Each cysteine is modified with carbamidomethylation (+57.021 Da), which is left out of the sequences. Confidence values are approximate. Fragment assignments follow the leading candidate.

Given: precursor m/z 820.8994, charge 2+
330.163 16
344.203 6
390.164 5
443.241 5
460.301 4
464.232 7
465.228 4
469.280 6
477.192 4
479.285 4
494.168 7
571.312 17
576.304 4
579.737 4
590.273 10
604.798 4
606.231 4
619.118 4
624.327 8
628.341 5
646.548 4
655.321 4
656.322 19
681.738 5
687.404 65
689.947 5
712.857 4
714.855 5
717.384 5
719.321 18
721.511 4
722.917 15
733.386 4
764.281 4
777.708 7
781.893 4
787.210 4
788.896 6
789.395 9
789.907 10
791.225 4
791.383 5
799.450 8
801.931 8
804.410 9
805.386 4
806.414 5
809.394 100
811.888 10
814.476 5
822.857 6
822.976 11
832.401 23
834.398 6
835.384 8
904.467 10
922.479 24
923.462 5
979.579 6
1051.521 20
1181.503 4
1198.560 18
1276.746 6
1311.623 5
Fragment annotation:
m/z 330.163: b3
m/z 390.164: LM(ox)E internal
m/z 443.241: b4
m/z 464.232: y4
m/z 590.273: b5
m/z 624.327: y11-CH4SO++
m/z 655.321: b6-CH4SO
m/z 656.322: y11++
m/z 712.857: y12++
m/z 719.321: b6
m/z 788.896: precursor-CH4SO++
m/z 789.395: precursor-CH4SO++ isotope
m/z 791.383: y7-H2O
m/z 804.410: a7
m/z 809.394: y7
m/z 811.888: precursor-H2O++
m/z 832.401: b7
m/z 904.467: y8-H2O
m/z 922.479: y8
m/z 1051.521: y9
m/z 1198.560: y10
m/z 1311.623: y11
Possible identities:
1. TDILM(ox)ELPTFTESK (very high, 99%)
Calculated monoisotopic mass: 1639.8015 Da
Precursor error: -10.5 ppm
Explained intensity: 53%
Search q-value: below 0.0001
Precursor neutral mass: 1639.784 Da
Stretches of unproven order: T1-D2, P8-F10, T11-K14

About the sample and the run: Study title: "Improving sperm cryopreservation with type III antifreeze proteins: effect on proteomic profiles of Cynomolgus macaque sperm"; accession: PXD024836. Recorded for this sample: organism: Macaca fascicularis; material: sperm. The peptides result from digestion with trypsin. Analysis was carried out on timsTOF Pro.